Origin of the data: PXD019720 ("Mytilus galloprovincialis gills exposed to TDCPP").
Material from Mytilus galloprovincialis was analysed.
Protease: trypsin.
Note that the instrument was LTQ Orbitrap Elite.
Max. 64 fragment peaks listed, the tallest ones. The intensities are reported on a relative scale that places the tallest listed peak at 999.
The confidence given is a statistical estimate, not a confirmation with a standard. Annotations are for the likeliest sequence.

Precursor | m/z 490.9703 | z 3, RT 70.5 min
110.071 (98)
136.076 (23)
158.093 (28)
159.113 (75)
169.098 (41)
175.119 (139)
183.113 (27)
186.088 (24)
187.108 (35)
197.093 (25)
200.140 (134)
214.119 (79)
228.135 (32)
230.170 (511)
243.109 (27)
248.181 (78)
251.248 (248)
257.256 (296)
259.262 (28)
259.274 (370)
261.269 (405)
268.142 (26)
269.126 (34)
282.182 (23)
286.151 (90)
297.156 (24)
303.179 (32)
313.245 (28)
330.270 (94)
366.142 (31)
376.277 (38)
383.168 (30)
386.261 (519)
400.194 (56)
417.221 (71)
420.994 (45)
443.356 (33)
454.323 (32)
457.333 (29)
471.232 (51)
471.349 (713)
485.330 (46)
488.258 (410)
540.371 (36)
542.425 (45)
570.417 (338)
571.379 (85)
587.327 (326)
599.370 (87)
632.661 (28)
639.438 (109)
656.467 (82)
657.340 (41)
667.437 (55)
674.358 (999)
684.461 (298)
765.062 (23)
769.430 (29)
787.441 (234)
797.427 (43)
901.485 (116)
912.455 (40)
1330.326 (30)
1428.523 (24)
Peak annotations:
m/z 175.12: y1 +R
m/z 303.18: y2 +Q
m/z 417.22: y3 +N
m/z 488.26: y4 +A
m/z 587.33: y5 +V
m/z 674.36: y6 +S
m/z 787.44: y7 +I
m/z 901.49: y8 +N
m/z 471.35: b2 +LK(tmt)
m/z 570.42: b3 +V
m/z 684.46: b4 +N
m/z 158.09: y1-NH3
m/z 286.15: y2-NH3
m/z 400.19: y3-NH3
m/z 471.23: y4-NH3
m/z 769.43: y7-H2O
m/z 454.32: b2-NH3
m/z 667.44: b4-NH3
m/z 443.36: a2
m/z 542.43: a3
m/z 656.47: a4
m/z 159.11: SV-CO internal
m/z 169.10: SV-H2O internal
m/z 186.09: AN internal
m/z 187.11: SV internal
m/z 200.14: NI-CO internal
m/z 214.12: VN internal
m/z 228.14: NI internal
m/z 243.11: NQ internal
m/z 457.33: K(tmt)V internal
m/z 571.38: K(tmt)VN internal
m/z 230.17: tag ion
Suggested sequence: LK(tmt)VNISVANQR - 99%
Formula: C61[13C]4H116N19[15N]O18 | Monoisotopic mass: 1469.8881 Da | Precursor error: +0.7 ppm | Share of listed intensity explained: 64% | Cleavages seen: 9 of 10 | Observed mass: 1469.889 Da